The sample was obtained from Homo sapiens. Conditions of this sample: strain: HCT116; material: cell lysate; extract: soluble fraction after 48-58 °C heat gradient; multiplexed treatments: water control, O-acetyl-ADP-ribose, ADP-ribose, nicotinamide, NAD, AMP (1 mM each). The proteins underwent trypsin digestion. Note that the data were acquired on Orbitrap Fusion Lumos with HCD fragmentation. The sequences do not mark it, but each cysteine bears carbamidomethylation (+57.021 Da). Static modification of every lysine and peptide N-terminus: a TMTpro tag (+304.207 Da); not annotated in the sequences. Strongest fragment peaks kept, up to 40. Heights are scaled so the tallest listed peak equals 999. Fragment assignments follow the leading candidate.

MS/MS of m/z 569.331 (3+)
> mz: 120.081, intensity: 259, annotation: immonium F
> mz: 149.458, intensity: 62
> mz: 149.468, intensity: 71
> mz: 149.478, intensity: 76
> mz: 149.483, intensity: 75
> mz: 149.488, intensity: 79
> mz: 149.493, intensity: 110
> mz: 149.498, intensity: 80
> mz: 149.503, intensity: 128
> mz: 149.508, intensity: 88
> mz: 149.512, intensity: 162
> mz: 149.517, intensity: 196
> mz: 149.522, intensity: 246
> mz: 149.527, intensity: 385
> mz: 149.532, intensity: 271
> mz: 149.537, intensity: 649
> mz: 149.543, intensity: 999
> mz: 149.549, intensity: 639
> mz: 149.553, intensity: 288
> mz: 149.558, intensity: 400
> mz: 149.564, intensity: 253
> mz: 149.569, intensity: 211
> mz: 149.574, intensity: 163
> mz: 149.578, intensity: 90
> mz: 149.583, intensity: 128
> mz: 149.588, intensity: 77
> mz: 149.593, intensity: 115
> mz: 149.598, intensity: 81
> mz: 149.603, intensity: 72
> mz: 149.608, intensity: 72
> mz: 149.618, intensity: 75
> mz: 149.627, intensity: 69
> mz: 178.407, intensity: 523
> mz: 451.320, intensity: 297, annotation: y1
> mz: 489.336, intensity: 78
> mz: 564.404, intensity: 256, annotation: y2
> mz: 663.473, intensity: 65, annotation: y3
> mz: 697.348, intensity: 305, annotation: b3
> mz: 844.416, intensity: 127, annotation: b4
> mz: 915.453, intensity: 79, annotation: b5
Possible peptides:
* NYDFAQVLK	high
Mods: only the fixed ones; Elemental formula: C67[13C]14H126N14[15N]4O21; Intensity explained: 17%; Bond coverage: 6 of 8; Source protein: PAN2-PAN3 deadenylation complex catalytic subunit PAN2 (PAN2, Q504Q3); Protein positions: 698-706; Neutral mass: 1704.971 Da; Order not fixed by the main ion series: N1-D3